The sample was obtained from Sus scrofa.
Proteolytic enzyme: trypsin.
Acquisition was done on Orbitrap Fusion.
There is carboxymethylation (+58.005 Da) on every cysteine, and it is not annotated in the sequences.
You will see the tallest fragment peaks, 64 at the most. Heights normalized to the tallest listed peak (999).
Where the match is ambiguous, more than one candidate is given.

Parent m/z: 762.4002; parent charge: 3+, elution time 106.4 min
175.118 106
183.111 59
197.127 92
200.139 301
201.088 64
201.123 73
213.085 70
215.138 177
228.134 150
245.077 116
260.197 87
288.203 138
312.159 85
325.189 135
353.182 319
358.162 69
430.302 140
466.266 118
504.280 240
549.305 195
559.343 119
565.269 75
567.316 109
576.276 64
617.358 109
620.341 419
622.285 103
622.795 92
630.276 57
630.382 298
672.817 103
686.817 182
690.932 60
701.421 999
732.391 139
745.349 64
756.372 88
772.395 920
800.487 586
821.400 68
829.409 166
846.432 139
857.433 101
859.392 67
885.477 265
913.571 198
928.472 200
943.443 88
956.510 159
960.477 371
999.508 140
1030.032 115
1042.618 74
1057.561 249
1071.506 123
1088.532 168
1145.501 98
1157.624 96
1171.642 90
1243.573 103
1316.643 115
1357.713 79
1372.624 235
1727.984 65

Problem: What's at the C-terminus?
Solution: Lysine, i.e. K.

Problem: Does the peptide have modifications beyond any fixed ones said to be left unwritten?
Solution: No, none to report.

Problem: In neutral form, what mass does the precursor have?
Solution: The value is 2284.179 Da, the product of (m/z − 1.00728) and 3.

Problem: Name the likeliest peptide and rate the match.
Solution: NLDTQKEVAEDELVAAEGLLK (99%)

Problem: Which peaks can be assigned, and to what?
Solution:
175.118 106 ?
183.111 59 ?
197.127 92 ?
200.139 301 a2
201.088 64 ?
201.123 73 ?
213.085 70 ?
215.138 177 ?
228.134 150 b2
245.077 116 ?
260.197 87 y2
288.203 138 ?
312.159 85 ?
325.189 135 ?
353.182 319 ?
358.162 69 internal DEL
430.302 140 y4
466.266 118 ?
504.280 240 ?
549.305 195 ?
559.343 119 y5
565.269 75 ?
567.316 109 ?
576.276 64 ?
617.358 109 ?
620.341 419 ?
622.285 103 b11^2
622.795 92 ?
630.276 57 ?
630.382 298 y6
672.817 103 ?
686.817 182 b12^2
690.932 60 ?
701.421 999 y7
732.391 139 ?
745.349 64 ?
756.372 88 ?
772.395 920 ?
800.487 586 y8
821.400 68 ?
829.409 166 b7
846.432 139 ?
857.433 101 ?
859.392 67 ?
885.477 265 ?
913.571 198 y9
928.472 200 b8
943.443 88 ?
956.510 159 ?
960.477 371 ?
999.508 140 b9
1030.032 115 ?
1042.618 74 y10
1057.561 249 ?
1071.506 123 ?
1088.532 168 ?
1145.501 98 ?
1157.624 96 y11
1171.642 90 ?
1243.573 103 b11
1316.643 115 ?
1357.713 79 y13
1372.624 235 b12
1727.984 65 ?
Probable co-eluting peptide: EISPDTTLLDLQNNDISELR (3+), giving y1 175.12 | y2 288.20 | y4 504.28 | y5 617.36 | y6 732.39 | y7 846.43 | y8 960.48 | y9 1088.53 | y11 1316.64